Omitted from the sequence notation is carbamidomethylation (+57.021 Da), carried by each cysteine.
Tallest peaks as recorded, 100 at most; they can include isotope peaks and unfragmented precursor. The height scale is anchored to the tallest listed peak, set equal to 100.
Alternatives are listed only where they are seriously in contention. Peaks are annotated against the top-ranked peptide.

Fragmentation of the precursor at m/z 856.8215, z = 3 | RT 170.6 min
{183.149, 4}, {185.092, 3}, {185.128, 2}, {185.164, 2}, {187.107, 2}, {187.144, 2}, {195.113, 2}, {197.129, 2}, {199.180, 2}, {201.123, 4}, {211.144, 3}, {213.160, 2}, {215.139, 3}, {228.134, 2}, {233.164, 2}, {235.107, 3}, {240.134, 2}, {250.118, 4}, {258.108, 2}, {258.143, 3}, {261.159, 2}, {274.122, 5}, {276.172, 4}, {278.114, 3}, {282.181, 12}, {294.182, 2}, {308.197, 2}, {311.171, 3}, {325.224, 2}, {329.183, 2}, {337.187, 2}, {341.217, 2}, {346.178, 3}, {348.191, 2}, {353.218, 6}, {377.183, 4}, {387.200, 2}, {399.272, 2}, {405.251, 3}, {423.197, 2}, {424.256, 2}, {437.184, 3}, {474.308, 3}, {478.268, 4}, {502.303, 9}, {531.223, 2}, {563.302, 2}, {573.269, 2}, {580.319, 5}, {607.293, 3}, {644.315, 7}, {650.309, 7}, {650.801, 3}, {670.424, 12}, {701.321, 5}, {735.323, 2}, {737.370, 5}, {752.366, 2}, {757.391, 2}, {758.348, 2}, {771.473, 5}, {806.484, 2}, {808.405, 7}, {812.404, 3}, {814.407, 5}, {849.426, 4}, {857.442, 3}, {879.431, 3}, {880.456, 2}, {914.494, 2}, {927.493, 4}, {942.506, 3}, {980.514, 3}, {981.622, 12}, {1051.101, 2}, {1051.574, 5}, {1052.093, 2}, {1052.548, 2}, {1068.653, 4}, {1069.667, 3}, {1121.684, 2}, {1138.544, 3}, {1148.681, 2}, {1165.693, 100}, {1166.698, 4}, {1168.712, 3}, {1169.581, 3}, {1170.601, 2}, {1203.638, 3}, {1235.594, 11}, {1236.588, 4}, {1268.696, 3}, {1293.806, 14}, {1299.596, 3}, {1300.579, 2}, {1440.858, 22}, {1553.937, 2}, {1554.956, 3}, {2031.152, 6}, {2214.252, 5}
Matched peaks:
m/z 1165.693: y11
m/z 1440.858: y13
m/z 1293.806: y12
m/z 981.622: y9
m/z 282.181: internal PAL
m/z 670.424: y6
m/z 353.218: internal PALA
m/z 771.473: y7
m/z 2214.252: y21
m/z 1166.698: y11 13C
m/z 276.172: internal FK
m/z 183.149: internal PL-CO
m/z 1068.653: y10
m/z 211.144: internal PL
m/z 235.107: internal SF
m/z 185.092: internal PS
m/z 215.139: internal LT
m/z 185.128: internal AL
m/z 337.187: b4-H2O
m/z 1148.681: y11-NH3
m/z 424.256: internal PALAA
m/z 348.191: internal SFI
m/z 1553.937: y14
m/z 1051.101: y20^2+
m/z 233.164: internal FI-CO
m/z 187.107: b2
m/z 187.144: internal LT-CO
m/z 197.129: internal VP
m/z 261.159: internal FI
Leading candidate: SVPALAAGNSFIFKPSPLTPLTAIR
Confidence: firm
Molecular formula: C120H194N30O32 | Calculated monoisotopic mass: 2567.4475 Da | From protein: Aldedh domain-containing protein (G4VAZ9) | Organism: Schistosoma mansoni | Neutral mass: 2567.443 Da | Order not shown by the fragments: S1-V2, P3-A4, A6-F11, P17-L18, P20-R25

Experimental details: Origin (species): Schistosoma mansoni. Sample conditions: material: male head; time: adult, 45 days after mouse infection; sex: male. Digestion protease: trypsin.